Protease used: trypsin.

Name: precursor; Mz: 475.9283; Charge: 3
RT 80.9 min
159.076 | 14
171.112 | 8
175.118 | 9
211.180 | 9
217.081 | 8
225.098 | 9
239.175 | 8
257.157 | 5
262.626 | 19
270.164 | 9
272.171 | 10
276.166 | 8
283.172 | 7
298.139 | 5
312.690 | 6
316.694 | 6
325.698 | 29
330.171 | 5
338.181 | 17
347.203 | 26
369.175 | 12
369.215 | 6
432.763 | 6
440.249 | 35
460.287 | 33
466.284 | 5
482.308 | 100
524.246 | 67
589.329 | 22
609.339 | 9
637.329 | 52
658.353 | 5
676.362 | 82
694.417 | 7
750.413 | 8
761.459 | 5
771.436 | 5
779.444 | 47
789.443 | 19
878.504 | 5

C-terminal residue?
R, arginine.

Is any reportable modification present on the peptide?
Yes. Modification entry: carbamidomethylation on E4.

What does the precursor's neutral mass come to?
1424.763 Da, found by subtracting 1.00728 from the m/z and multiplying the difference by 3.

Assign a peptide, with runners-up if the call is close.
  HSLE(cam)ILSELATR (probable)

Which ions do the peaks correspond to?
y1 +R (175.118), y2 +T (276.166), y3 +A (347.203), y4 +L (460.287), y5 +E (589.329), y6 +S (676.362), y7 +L (789.443), b2 +HS (225.098), b3 +L (338.181), b4 +E(cam) (524.246), b4^2 (262.626), b5 +I (637.329), b6 +L (750.413), y6-H2O (658.353), y6-NH3^2 (330.171), y7-H2O (771.436), a5 (609.339), int. SE (217.081)

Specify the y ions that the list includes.
y1, y2, y3, y4, y5, y6 and y7.